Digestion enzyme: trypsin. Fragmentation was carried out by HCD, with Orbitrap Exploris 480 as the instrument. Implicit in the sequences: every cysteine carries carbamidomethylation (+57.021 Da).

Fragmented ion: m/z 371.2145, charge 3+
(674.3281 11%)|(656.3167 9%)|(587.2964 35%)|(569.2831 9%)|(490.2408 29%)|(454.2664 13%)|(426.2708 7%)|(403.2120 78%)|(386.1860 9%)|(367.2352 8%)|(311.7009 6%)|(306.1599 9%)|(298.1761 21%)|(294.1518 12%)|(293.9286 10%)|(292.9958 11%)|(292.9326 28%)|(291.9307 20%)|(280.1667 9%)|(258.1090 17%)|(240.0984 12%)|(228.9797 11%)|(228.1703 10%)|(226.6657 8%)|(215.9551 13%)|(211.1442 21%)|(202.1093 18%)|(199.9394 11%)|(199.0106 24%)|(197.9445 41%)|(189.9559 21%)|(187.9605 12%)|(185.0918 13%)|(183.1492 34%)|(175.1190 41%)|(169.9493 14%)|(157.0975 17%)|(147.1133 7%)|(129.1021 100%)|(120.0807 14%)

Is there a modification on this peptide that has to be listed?
Negative.

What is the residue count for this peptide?
Residue count: 10.

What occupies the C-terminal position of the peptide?
Arginine, symbol R.

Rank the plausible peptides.
VKPLSPSPMR (98%)

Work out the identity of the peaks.
175.12 (y1); 306.16 (y2); 403.21 (y3); 202.11 (y3++); 490.24 (y4); 587.30 (y5); 294.15 (y5++); 674.33 (y6); 228.17 (b2); 311.70 (b6++); 386.19 (y3-NH3); 569.28 (y5-H2O); 656.32 (y6-H2O); 211.14 (b2-NH3); 280.17 (PLS-H2O internal); 298.18 (PLS internal); 426.27 (KPLS internal)

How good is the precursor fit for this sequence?
m/z calculated: 371.2146. Resulting error: -0.3 ppm.

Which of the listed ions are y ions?
y1, y2, y3, y4, y5 and y6.